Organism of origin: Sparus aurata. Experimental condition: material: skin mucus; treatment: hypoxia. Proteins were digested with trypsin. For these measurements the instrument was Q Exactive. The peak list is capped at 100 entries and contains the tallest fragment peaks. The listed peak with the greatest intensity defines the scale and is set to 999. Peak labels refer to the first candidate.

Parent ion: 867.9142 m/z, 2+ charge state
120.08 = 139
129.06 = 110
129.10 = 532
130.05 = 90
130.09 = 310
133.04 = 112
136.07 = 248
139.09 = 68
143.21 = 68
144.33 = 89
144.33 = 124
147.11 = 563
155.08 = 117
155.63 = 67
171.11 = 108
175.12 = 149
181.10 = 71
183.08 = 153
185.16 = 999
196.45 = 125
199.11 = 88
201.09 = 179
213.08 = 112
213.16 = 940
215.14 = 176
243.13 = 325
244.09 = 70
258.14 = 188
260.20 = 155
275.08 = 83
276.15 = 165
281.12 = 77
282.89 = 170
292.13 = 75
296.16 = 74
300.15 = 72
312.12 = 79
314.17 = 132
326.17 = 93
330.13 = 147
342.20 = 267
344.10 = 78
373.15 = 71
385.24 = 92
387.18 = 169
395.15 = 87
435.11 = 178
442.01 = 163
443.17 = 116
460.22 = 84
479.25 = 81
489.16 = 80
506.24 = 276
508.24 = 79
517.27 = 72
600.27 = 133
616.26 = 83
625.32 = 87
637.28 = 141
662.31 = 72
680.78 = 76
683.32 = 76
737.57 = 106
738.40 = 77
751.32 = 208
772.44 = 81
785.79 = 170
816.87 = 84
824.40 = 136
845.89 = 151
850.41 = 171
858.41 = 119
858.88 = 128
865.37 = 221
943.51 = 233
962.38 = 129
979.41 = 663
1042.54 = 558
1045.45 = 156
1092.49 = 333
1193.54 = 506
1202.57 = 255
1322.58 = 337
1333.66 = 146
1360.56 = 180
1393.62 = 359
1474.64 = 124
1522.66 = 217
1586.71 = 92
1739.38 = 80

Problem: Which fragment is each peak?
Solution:
147.11 y(1) +K
276.15 y(2) +E
506.24 y(4) +TE
637.28 y(5) +M
751.32 y(6) +N
865.37 y(7) +N
979.41 y(8) +N
1092.49 y(9) +L
1193.54 y(10) +T
1322.58 y(11) +E
1393.62 y(12) +A
1522.66 y(13) +E
213.16 b(2) +VL
342.20 b(3) +E
129.10 y(1)-H2O
130.09 y(1)-NH3
258.14 y(2)-H2O
387.18 y(3)-H2O
962.38 y(8)-NH3
625.32 b(6)-H2O
738.40 b(7)-H2O
185.16 a(2)
183.08 EA-H2O internal
201.09 EA internal
215.14 TL internal
243.13 LE internal
312.12 EAE-H2O internal
314.17 LEA internal
330.13 EAE internal

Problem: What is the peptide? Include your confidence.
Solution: {"VLEAETLNNNMTEEK": "99%"}